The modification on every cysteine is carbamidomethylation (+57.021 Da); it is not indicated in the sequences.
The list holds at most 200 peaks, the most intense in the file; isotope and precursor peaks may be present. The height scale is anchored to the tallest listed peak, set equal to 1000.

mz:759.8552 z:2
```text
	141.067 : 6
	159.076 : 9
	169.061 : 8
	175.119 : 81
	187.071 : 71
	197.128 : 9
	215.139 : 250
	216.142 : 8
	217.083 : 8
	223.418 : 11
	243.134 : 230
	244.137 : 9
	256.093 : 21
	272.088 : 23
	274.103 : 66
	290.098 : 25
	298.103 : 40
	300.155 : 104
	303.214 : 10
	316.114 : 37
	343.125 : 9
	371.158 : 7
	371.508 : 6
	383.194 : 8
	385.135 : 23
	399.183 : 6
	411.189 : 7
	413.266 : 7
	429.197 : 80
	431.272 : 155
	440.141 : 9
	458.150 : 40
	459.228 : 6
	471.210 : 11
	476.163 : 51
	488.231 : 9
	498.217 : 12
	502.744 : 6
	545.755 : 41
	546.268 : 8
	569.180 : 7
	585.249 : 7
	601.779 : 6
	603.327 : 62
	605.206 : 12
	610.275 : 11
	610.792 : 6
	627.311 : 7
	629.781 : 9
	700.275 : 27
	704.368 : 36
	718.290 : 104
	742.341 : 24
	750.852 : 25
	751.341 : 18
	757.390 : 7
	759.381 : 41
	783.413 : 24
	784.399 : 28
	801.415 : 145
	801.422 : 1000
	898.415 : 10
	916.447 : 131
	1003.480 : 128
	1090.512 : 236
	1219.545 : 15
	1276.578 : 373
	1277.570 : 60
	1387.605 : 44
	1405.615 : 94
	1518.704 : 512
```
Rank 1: LEGESSDPTGDQKR
Confidence: very high
Mods: none
Precursor mass error: +0.0 ppm
Intensity explained: 89%
Measured neutral mass: 1517.696 Da
Assignments: [(141.067, "TG-H2O internal"), (159.076, "TG internal"), (169.061, "EG-H2O internal"), (175.119, "y1"), (187.071, "EG internal"), (215.139, "a2"), (216.142, "a2 isotope"), (217.083, "ES internal"), (243.134, "b2"), (244.137, "b2 isotope"), (256.093, "GES-H2O internal"), (272.088, "SSD-H2O internal"), (274.103, "GES internal"), (290.098, "SSD internal"), (298.103, "EGE-H2O internal"), (300.155, "b3"), (303.214, "y2"), (316.114, "EGE internal"), (371.158, "DPTG internal"), (411.189, "b4-H2O"), (429.197, "b4"), (431.272, "y3"), (498.217, "b5-H2O"), (545.755, "y10++"), (585.249, "b6-H2O"), (610.275, "y11++"), (627.311, "PTGDQK internal"), (629.781, "y12-H2O++"), (700.275, "b7-H2O"), (704.368, "y6"), (718.290, "b7"), (750.852, "p-H2O++"), (751.341, "p-NH3++"), (783.413, "y7-H2O"), (784.399, "y7-NH3"), (801.422, "y7"), (916.447, "y8"), (1003.480, "y9"), (1090.512, "y10"), (1219.545, "y11"), (1276.578, "y12"), (1277.570, "y12 isotope"), (1387.605, "y13-H2O"), (1405.615, "y13"), (1518.704, "p")]

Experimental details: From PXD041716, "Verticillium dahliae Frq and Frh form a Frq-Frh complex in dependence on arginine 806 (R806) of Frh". In terms of species, the sample is from Verticillium dahliae JR2. Sample conditions: strain: JR2; material: mycelium; medium: simulated xylem medium; time: 2 days; extract: GFP pull-down eluate. Protein cleavage by trypsin. Mass spectrometer used: Q Exactive HF. The peak lists were processed by MaxQuant, which moves fragments of known charge to their 1+ m/z.